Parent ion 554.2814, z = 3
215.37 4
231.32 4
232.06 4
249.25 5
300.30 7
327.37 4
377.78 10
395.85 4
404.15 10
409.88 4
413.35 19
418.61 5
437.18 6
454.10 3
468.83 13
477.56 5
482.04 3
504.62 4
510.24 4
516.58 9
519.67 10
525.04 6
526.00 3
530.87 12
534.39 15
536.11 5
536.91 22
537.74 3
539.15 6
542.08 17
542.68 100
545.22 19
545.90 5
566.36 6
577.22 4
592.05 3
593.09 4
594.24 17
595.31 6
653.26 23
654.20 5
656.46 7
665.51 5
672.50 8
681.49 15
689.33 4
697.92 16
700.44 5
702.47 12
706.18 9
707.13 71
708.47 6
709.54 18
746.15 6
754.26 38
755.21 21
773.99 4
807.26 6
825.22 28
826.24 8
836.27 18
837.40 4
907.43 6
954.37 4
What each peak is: 232.06 b2-NH3, 249.25 b2, 377.78 y6++, 404.15 y7-H2O++, 413.35 y7++, 418.61 b7++, 437.18 y3, 454.10 b8++, 468.83 y8-H2O++, 504.62 b9++, 534.39 y9++, 594.24 b5, 595.31 b5 iso1, 653.26 y5, 654.20 y5 iso1, 681.49 b12++, 689.33 b6-H2O, 697.92 y12-H2O++, 707.13 b6 or y12++, 754.26 y6, 755.21 y6 iso1, 773.99 y13++, 825.22 y7, 826.24 y7 iso1, 836.27 b7, 837.40 b7 iso1, 907.43 b8, 954.37 y8
Shortlist:
* NK[+6.0201]TEDLEATSEHFK[+6.0201]: 99%
Modified residues: a heavy SILAC label on K2 and a heavy SILAC label on K14 | Precursor error: +4.9 ppm | Intensity explained: 52% | Backbone bonds with an ion: 9 of 13 | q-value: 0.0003 | Source protein: Vesicle-associated membrane protein 8 (Vamp8, O70404) | Protein's organism: Mus musculus | Neutral mass: 1659.822 Da | Residues whose order the peaks leave open: T3-D5, S10-E11, F13-K14

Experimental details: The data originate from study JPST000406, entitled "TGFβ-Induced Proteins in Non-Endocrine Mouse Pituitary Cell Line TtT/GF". The sample analysed here came from Mus musculus. Digestion protease: trypsin. MS instrument: LTQ Orbitrap. Fragment m/z values are accurate only to about 0.5.